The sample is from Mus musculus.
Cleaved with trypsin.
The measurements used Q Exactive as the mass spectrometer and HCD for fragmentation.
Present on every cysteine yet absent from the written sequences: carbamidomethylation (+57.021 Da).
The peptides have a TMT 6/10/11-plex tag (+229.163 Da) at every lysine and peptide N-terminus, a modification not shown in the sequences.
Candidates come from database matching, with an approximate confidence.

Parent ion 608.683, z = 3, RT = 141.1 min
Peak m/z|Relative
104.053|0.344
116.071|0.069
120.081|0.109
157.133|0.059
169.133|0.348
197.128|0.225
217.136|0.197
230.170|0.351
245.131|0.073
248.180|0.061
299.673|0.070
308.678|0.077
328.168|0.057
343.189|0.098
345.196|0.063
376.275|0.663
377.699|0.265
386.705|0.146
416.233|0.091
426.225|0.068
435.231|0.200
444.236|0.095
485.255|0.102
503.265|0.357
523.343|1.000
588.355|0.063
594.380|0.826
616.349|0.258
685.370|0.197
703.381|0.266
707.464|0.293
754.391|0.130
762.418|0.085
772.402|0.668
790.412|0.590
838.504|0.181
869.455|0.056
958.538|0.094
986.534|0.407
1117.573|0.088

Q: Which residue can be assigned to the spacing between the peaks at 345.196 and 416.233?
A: The residue matching the gap of 71.037 is alanine (A), residue mass 71.037.

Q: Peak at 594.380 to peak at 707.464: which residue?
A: The difference is 113.084, which corresponds to leucine or isoleucine (L/I), residue mass 113.084.

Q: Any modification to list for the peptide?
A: Negative.

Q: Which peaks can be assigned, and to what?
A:
mz,ion
376.275,y1 +K
523.343,y2 +F
594.380,y3 +A
707.464,y4 +L
838.504,y5 +M
345.196,b1 +D
416.233,b2 +A
503.265,b3 +S
616.349,b4 +L
703.381,b5 +S
790.412,b6 +S
986.534,b8 +PV
1117.573,b9 +M
485.255,b3-H2O
685.370,b5-H2O
772.402,b6-H2O
869.455,b7-H2O
588.355,a4
762.418,a6
958.538,a8
169.133,int. PV-CO
197.128,int. PV
217.136,int. ML-CO
245.131,int. ML
328.168,int. PVM
104.053,imm. M
120.081,imm. F
230.170,whole tag

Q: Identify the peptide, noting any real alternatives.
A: DASLSSPVMLAFK
Posterior probability: 99%
Competing matches: -

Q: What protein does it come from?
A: Translin-associated protein X (Tsnax, Q9QZE7), residues 28 to 40.

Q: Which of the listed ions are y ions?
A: y1, y2, y3, y4 and y5.